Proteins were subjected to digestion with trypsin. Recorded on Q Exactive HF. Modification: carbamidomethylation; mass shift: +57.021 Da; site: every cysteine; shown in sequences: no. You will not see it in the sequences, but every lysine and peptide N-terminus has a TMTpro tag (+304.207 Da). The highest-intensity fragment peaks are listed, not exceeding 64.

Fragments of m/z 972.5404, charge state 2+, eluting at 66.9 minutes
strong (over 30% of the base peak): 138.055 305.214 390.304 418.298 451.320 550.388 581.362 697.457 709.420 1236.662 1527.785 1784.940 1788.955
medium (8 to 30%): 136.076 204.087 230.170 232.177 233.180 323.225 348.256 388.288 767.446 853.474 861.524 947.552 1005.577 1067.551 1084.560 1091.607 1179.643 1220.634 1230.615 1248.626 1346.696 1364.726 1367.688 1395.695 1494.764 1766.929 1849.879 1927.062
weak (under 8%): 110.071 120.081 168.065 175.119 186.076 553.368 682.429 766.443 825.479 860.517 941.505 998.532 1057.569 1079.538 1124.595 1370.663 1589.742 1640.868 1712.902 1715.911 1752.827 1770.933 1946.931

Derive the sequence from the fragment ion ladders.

The precursor's neutral mass is 1943.066 Da, given m/z 972.5404 and charge 2+.

y series, C-terminal residue first, counted from water plus a proton (19.018):
y1 451.320: +432.302 = K(+304.21)
y2 550.388: +99.068 = V
y3 697.457: +147.069 = F
y4 860.517: +163.060 = Y
y5 947.552: +87.035 = S
y7 1091.607: +144.055 = a gap that fits G + S (order open)
From the last y ion up to MH+: 852.47 = a gap, left open

Take a proton (1.007) as the start and read the b series from the N-terminus:
b1 418.298: +417.291 = L/I with the terminal +304.21
b2 581.362: +163.064 = Y
b3 709.420: +128.058 = Q
b4 766.443: +57.023 = G
b5 853.474: +87.031 = S
b ion 1084.560: +231.086 = a gap that fits A + C(+57.02) (order open)

These steps get as far as LYQGS{144.055}SYFVK, leaving the gaps open. Any L could be I.

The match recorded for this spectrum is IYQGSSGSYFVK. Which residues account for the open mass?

SG accounts for the 144.055 gap (calc. 144.053).
Whole peptide: calculated 1943.065 Da, measured 1943.066.

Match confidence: confident
Assigned peaks: 120.081 imm(F); 136.076 imm(Y); 305.214 tag ion; 390.304 a1; 418.298 b1; 451.320 y1; 550.388 y2; 553.368 a2; 581.362 b2; 697.457 y3; 709.420 b3; 766.443 b4; 825.479 a5; 853.474 b5; 860.517 y4; 947.552 y5; 1084.560 b8; 1091.607 y7; 1346.696 y10-NH3